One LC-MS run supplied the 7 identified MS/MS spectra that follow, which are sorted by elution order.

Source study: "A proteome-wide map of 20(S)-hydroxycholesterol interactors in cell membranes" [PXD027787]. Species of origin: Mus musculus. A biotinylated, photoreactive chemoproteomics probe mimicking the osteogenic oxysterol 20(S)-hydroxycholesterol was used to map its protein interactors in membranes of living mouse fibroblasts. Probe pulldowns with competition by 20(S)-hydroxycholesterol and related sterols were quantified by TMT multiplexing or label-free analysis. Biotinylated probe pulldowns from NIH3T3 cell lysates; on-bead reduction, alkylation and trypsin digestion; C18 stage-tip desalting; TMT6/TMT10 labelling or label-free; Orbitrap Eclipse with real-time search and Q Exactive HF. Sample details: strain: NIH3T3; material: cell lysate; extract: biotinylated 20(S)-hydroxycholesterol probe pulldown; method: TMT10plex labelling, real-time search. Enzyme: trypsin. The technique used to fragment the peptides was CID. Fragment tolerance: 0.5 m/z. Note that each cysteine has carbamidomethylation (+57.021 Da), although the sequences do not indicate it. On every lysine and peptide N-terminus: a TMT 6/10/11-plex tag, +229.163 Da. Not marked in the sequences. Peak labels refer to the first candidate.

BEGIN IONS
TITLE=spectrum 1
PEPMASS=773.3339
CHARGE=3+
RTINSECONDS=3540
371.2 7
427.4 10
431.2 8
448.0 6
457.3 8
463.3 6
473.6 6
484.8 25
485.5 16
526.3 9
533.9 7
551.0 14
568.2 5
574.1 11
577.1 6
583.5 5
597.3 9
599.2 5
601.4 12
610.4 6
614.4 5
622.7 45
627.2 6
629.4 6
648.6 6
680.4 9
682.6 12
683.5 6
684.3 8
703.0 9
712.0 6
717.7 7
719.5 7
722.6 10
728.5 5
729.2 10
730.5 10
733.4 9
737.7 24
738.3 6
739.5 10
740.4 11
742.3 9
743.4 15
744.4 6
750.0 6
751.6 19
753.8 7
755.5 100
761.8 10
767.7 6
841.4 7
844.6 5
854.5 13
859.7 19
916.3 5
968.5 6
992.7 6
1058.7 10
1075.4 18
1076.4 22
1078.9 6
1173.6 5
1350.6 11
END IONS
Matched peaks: 427.4 [b6²⁺], 484.8 [b7²⁺], 601.4 [y4], 622.7 [b9²⁺], 729.2 [b11-H2O²⁺], 733.4 [y11²⁺], 844.6 [y6], 854.5 [y13²⁺], 859.7 [b13²⁺], 968.5 [b7], 992.7 [b15²⁺], 1075.4 [y8], 1350.6 [y10]
Proposed peptides:
1) RGPALEDCDCAQDEHCR | 90%
Calculated monoisotopic mass: 2316.9837 Da | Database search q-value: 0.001 | From protein: Growth arrest-specific protein 1 (Gas1, Q01721) | Residues: 118-134 | Neutral mass: 2316.980 Da | Order not fixed by the main ion series: R1-A4, L5-E6, C8-D9, C10-A11, Q12-D13, E14-H15, C16-R17

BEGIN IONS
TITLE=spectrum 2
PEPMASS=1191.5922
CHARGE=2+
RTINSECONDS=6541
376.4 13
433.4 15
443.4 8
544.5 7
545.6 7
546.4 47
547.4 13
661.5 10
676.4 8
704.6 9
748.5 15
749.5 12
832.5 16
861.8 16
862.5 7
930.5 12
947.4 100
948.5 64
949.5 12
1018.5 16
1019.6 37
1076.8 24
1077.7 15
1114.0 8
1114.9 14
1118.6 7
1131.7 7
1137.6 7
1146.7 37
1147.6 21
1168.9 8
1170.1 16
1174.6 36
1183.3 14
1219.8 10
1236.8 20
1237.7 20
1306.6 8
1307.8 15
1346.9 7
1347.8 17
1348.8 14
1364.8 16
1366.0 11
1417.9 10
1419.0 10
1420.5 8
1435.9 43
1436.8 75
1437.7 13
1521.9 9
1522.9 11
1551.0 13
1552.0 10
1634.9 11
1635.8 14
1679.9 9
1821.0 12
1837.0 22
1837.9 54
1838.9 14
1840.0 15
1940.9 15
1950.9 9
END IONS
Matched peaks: 376.4 [y1], 433.4 [y2], 443.4 [b2], 544.5 [b3], 546.4 [y3], 547.4 [y3 M+1], 661.5 [y4], 676.4 [a4], 704.6 [b4], 748.5 [y5], 832.5 [b5], 861.8 [y6], 930.5 [b6-NH3], 947.4 [b6], 948.5 [b6 M+1], 1018.5 [b7], 1019.6 [y8], 1076.8 [y9], 1077.7 [y9 M+1], 1118.6 [a8], 1146.7 [b8], 1147.6 [b8 M+1], 1219.8 [y10-NH3], 1236.8 [y10], 1306.6 [b9], 1346.9 [y11-H2O], 1347.8 [y11-NH3], 1348.8 [y11-NH3 M+1], 1364.8 [y11], 1366.0 [y11 M+1], 1417.9 [y12-H2O], 1420.5 [b11], 1435.9 [y12], 1521.9 [b12], 1522.9 [b12 M+1], 1551.0 [y13], 1552.0 [y13 M+1], 1634.9 [b13], 1821.0 [y15-H2O], 1837.0 [b15]
Proposed peptides:
1) NVTCQDAQCGGTLSDLGK | 99%
Calculated monoisotopic mass: 2381.1721 Da | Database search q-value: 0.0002 | Neutral mass: 2381.170 Da | Order not fixed by the main ion series: N1-V2

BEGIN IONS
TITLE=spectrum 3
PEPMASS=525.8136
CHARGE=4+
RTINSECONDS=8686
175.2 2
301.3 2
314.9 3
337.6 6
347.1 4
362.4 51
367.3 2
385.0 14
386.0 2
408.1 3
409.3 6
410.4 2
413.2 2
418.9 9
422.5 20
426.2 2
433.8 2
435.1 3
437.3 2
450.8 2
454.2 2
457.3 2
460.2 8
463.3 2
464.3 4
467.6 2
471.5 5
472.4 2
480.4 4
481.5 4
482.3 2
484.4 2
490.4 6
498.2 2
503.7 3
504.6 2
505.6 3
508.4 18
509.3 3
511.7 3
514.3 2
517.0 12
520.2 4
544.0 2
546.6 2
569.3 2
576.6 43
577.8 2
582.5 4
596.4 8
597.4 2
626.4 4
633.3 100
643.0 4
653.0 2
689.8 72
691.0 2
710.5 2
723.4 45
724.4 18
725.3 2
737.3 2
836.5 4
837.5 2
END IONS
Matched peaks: 362.4 [y6²⁺], 409.3 [y3], 410.4 [y3 M+1], 418.9 [y7²⁺], 569.3 [y4], 576.6 [b6²⁺], 626.4 [y5], 633.3 [b7²⁺], 689.8 [b8²⁺], 723.4 [y6], 724.4 [y6 M+1], 836.5 [y7], 837.5 [y7 M+1]
Proposed peptides:
1) KAPWPLILPGCPHR | 99%
Calculated monoisotopic mass: 2099.2232 Da | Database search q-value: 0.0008 | From protein: Lysosomal acid phosphatase (Acp2, P24638) | Residues: 335-348 | Neutral mass: 2099.225 Da | Order not fixed by the main ion series: K1-L6, P12-R14

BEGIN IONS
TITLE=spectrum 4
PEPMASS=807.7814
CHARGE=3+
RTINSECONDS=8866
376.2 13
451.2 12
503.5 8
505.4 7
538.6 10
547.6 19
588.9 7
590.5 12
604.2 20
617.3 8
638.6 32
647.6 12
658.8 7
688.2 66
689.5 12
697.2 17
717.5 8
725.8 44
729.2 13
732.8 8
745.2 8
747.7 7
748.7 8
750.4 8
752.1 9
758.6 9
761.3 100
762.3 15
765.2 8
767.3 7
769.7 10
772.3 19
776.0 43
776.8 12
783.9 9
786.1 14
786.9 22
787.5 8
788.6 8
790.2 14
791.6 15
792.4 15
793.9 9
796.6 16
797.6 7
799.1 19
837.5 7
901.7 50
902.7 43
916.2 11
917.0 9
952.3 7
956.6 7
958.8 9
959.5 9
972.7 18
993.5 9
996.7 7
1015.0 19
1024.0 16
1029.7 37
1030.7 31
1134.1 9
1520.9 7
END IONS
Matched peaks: 376.2 [y1], 547.6 [b9²⁺], 590.5 [y3], 604.2 [b10²⁺], 638.6 [b11-H2O²⁺], 647.6 [b11²⁺], 688.2 [b12-H2O²⁺], 689.5 [y4], 697.2 [b12²⁺], 725.8 [b13²⁺], 752.1 [b14-H2O²⁺], 761.3 [b14²⁺], 787.5 [y5-NH3], 901.7 [y6], 972.7 [y7], 1024.0 [b19²⁺], 1029.7 [y8], 1520.9 [b14]
Proposed peptides:
1) M[Oxidation]SGIDATTALSVGAPDVTLK | 90%
Calculated monoisotopic mass: 2420.3238 Da | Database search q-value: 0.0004 | From protein: AHNAK nucleoprotein (Ahnak, E9Q616) | Residues: 5127-5146 | Neutral mass: 2420.322 Da | Order not fixed by the main ion series: M1-A9, P15-D16, T18-L19

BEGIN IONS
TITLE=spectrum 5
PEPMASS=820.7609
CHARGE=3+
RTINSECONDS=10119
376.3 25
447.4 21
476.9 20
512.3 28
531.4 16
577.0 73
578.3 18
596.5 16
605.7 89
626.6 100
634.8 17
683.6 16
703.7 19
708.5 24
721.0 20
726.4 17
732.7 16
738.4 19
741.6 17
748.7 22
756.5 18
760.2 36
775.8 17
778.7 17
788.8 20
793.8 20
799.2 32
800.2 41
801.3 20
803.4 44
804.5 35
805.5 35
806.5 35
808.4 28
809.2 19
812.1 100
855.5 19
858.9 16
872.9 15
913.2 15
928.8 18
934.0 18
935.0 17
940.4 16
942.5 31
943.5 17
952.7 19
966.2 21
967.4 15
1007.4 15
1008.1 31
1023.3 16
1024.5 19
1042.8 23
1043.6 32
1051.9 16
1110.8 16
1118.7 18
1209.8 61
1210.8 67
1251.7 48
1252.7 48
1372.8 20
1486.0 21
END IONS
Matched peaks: 376.3 [y1], 447.4 [y2], 577.0 [b9²⁺], 596.5 [y9-H2O²⁺], 605.7 [y9²⁺], 626.6 [b10²⁺], 708.5 [y4], 760.2 [b13²⁺], 803.4 [b14²⁺], 855.5 [y5], 934.0 [b16²⁺], 942.5 [y6], 943.5 [y6 M+1], 1007.4 [b17²⁺], 1209.8 [y9], 1251.7 [b10]
Proposed peptides:
1) SM[Oxidation]M[Oxidation]NGGLAEVPGLSFNFAK | 90%
Calculated monoisotopic mass: 2459.2594 Da | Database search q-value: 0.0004 | From protein: Peroxisomal multifunctional enzyme type 2 (Hsd17b4, P51660) | Residues: 384-402 | Neutral mass: 2459.261 Da | Order not fixed by the main ion series: S1-E9, P11-L13

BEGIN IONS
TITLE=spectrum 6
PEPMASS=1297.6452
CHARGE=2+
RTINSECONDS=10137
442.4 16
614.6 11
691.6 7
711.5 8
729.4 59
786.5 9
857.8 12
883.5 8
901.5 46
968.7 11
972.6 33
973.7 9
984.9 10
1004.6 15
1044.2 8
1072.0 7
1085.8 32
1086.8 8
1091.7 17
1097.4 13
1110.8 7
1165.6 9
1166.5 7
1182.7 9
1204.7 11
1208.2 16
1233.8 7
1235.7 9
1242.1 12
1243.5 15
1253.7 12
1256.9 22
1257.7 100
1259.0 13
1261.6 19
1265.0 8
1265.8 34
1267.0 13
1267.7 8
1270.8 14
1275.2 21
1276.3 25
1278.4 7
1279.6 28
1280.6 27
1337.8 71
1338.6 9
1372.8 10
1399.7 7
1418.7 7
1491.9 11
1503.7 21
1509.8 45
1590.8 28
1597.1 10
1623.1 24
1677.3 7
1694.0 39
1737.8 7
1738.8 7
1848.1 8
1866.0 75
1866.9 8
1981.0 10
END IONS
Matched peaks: 442.4 [b2], 614.6 [b4], 691.6 [y5], 711.5 [b5-H2O], 729.4 [b5], 786.5 [b6], 857.8 [b7], 883.5 [y7-H2O], 901.5 [y7], 972.6 [y8], 973.7 [y8 M+1], 1004.6 [b8], 1085.8 [y9], 1086.8 [y9 M+1], 1091.7 [b9], 1182.7 [y10-H2O], 1204.7 [b10-H2O], 1257.7 [y11], 1337.8 [b11], 1338.6 [b11 M+1], 1372.8 [y12], 1491.9 [b13-H2O], 1503.7 [y13], 1509.8 [b13], 1590.8 [y14], 1694.0 [b15], 1737.8 [y15], 1738.8 [y15 M+1], 1848.1 [y17-H2O], 1866.0 [y17], 1866.9 [y17 M+1], 1981.0 [y18]
Proposed peptides:
1) LVATDGAFSMDGDIAPLQDICR | 99%
Calculated monoisotopic mass: 2593.2719 Da | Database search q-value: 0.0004 | From protein: 2-amino-3-ketobutyrate coenzyme A ligase, mitochondrial (Gcat, O88986) | Residues: 195-216 | Neutral mass: 2593.276 Da | Order not fixed by the main ion series: L1-V2, A3-T4, G12-D13, P16-L17, Q18-R22

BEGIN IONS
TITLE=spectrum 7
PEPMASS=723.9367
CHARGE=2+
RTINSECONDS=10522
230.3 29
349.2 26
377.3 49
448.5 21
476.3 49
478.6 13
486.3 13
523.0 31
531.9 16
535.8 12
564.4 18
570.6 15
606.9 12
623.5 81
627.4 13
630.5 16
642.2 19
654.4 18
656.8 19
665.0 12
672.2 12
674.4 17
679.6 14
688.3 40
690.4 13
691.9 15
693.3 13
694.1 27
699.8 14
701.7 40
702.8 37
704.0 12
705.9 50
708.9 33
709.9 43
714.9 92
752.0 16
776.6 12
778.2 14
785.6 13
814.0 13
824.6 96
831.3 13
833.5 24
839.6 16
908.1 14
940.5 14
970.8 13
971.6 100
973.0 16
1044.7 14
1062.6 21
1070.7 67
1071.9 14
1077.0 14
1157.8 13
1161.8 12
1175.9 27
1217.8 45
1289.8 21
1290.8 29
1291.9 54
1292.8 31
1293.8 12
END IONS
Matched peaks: 349.2 [a1], 377.3 [b1], 476.3 [b2], 486.3 [y4], 535.8 [y9²⁺], 623.5 [b3], 714.9 [p-H2O²⁺], 824.6 [y7], 833.5 [b5], 971.6 [y8], 1044.7 [b7-H2O], 1062.6 [b7], 1070.7 [y9], 1157.8 [b8-H2O], 1175.9 [b8]
Proposed peptides:
1) FVFPLQTIPR | 99%
Calculated monoisotopic mass: 1445.8598 Da | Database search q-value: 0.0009 | From protein: Solute carrier organic anion transporter family member 2A1 (Slco2a1, Q9EPT5) | Residues: 389-398 | Neutral mass: 1445.859 Da | Order not fixed by the main ion series: P4-L5, P9-R10